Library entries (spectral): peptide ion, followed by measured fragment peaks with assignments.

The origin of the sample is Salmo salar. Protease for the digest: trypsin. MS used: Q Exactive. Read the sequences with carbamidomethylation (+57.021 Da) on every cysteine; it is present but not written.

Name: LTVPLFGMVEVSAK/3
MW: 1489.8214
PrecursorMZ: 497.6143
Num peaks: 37
178.053 31
183.149 84 int(PL-CO)
187.144 17 a2
197.128 47 b2-H2O
201.124 31 y2-NH3
210.024 47
211.144 68 int(PL)
218.150 23 y2
229.118 45 int(VE)
282.144 7
288.136 7 int(GMV)
296.196 37 b3-H2O
305.182 77 y3
310.213 7 int(VPL)
343.233 19
358.211 20 int(PLF)
369.176 9
386.238 6 y4-H2O
393.248 16 b4-H2O
404.250 70 y4
407.262 8
411.255 18 b4
415.232 24 int(PLFG)
470.278 7
506.332 8 b5-H2O
515.281 22 y5-H2O
524.345 8 b5
533.292 90 y5
573.372 5
611.351 9
632.359 100 y6
710.420 16 b7-H2O
742.381 8
763.401 24 y7
820.423 51 y8
967.480 22
1080.574 6 y10
Confidence: 99%

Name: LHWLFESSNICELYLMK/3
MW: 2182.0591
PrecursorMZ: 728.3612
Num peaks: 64
171.149 11
175.090 11
200.139 14
201.123 15
234.124 18
242.149 16
251.150 68 b2
260.103 16
277.154 31 int(LY)
278.153 51 y2
290.080 35 int(CE)
300.170 11 int(WL)
324.144 10 int(HW)
357.175 6
379.207 15
388.182 7
391.238 40 y3
403.164 59 int(ICE)
406.196 15 int(ELY)
437.230 100 b3
442.193 12
465.224 17
478.269 6
516.252 6 int(ICEL)
522.319 8 a4
538.227 6
539.281 7
550.313 38 b4
554.301 44 y4
566.222 24
576.282 6 int(WLFE)
584.295 10 int(HWLF)
618.356 7
638.304 20
651.324 10
667.384 32 y5
679.305 15
696.347 18
697.379 38 b5
713.341 7
733.383 13
737.375 20
738.380 21
796.425 41 y6
804.419 20
826.426 46 b6
885.446 15
895.443 13 b7-H2O
913.457 15 b7
956.458 91 y7
964.472 14
982.484 13 b8-H2O
1000.499 8 b8
1014.506 7
1022.586 7
1069.531 18 y8
1086.538 7 a9
1096.519 14 b9-H2O
1100.551 9
1114.535 21 b9
1129.538 6
1184.592 6
1227.609 7 b10
1327.637 7
Confidence: 99%

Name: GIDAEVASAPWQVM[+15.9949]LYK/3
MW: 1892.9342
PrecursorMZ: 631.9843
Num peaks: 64
159.076 50
171.113 66 b2
183.113 26
184.073 44
187.071 61
201.123 82
210.025 40
229.118 36
256.145 33
284.139 58
286.139 75 b3
300.157 25 int(IDA)
310.176 46 y2
316.113 100 int(DAE)
326.171 14
357.176 20 b4
359.174 20
369.178 16
392.722 17
412.197 81 int(PWQ)
415.180 22 int(DAEV)
423.260 24 y3
428.189 16
456.171 24
480.209 11
486.215 33 b5
511.266 36 int(PWQV)
532.782 31
539.773 18
540.780 32 y8(2+)
554.303 33
570.295 13 y4
574.302 14
585.287 13 b6
614.308 26
626.279 17
642.304 27
653.370 37
669.365 17 y5
687.382 13
704.370 23
755.389 23
764.406 24
781.427 45
784.436 48
797.415 21 y6
814.406 3
873.442 4
918.451 10
950.507 30
967.505 33
983.501 17 y7
1063.564 17
1064.561 42
1078.535 14
1079.544 15
1080.556 34 y8
1135.595 5
1222.621 10
1238.612 4 y10
1291.688 3
1293.658 4
1294.669 8
1309.649 4 y11
Confidence: 85%
Close rivals: GIDAEVASAPW[+15.9949]QVMLYK (10%)